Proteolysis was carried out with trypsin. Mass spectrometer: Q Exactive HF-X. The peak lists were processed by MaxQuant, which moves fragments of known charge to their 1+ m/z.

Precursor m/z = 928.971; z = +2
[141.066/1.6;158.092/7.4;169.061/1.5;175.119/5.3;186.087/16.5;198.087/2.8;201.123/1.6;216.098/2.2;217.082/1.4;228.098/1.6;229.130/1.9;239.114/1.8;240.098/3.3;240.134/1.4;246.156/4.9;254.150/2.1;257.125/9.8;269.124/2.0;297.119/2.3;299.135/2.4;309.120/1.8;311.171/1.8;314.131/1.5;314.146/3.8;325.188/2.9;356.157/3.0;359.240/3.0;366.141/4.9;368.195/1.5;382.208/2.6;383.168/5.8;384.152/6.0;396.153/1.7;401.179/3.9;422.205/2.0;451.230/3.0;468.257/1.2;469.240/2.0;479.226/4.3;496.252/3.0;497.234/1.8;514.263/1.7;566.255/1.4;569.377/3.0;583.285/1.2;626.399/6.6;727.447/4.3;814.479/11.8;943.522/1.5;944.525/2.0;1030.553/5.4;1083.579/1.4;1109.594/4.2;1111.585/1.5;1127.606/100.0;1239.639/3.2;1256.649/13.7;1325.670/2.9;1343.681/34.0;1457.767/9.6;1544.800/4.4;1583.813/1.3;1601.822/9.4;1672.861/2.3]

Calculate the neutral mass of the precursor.
Result 1855.927 Da; calc: (m/z − 1.00728) × 2.

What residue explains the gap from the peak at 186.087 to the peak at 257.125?
A gap of 71.038 fits alanine (A), residue mass 71.037.

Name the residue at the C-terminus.
R, arginine.

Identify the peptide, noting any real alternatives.
NAAGSLSEPSESTGPIIAR (near certain)

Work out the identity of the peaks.
a2 158.09
b2-NH3 169.06
y1 175.12
b2 186.09
internal-AGS-H2O 198.09
internal-SL 201.12
internal-AGS 216.10
internal-SE 217.08
a3 229.13
b3-H2O 239.11
b3-NH3 240.10
y2 246.16
b3 257.13
b4-NH3 297.12
b4 314.15
y3 359.24
b5-H2O 383.17
b5-NH3 384.15
b5 401.18
b6-H2O 496.25
b6-NH3 497.23
b6 514.26
y5 569.38
b7-H2O 583.29
y6 626.40
y7 727.45
y8 814.48
y9 943.52
y10 1030.55
y11-H2O 1109.59
y11 1127.61
y12 1256.65
y13-H2O 1325.67
y13 1343.68

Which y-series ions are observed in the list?
y1, y2, y3, y5, y6, y7, y8, y9, y10, y11, y12 and y13.

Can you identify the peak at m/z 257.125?
m/z 257.125, ion b3, the first 3 residues (NAA), charge 1+.

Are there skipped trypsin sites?
It has none.

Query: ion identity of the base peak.
m/z 1127.606 is y11: the last 11 residues (PSESTGPIIAR), charge 1+.